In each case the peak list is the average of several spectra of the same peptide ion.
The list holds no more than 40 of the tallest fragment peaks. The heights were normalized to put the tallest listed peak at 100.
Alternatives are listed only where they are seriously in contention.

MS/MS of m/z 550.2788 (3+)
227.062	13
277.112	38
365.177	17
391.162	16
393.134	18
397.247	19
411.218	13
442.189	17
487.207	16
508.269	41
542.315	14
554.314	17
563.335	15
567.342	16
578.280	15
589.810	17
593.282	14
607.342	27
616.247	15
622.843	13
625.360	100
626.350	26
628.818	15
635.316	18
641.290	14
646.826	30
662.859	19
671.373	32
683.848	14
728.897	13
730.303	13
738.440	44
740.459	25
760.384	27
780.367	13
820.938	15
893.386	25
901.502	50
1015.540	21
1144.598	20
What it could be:
1. EDLFENYLVELHK	99%
Modified residues: none; Elemental formula: C76H113N17O24; Theoretical neutral mass: 1647.8144 Da; Backbone bonds with an ion: 7 of 12
Interpreted peaks: {"227.06": "b2-H2O", "277.11": "int. FE", "391.16": "int. FEN", "397.25": "y3", "487.21": "b4-H2O", "508.27": "y8++", "607.34": "y5-H2O", "616.25": "b5-H2O", "625.36": "y5", "730.30": "b6-H2O", "738.44": "y6", "760.38": "y12++", "901.50": "y7", "1015.54": "y8", "1144.60": "y9"}

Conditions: Organism: Zea mays. Fragment ions were generated by CID.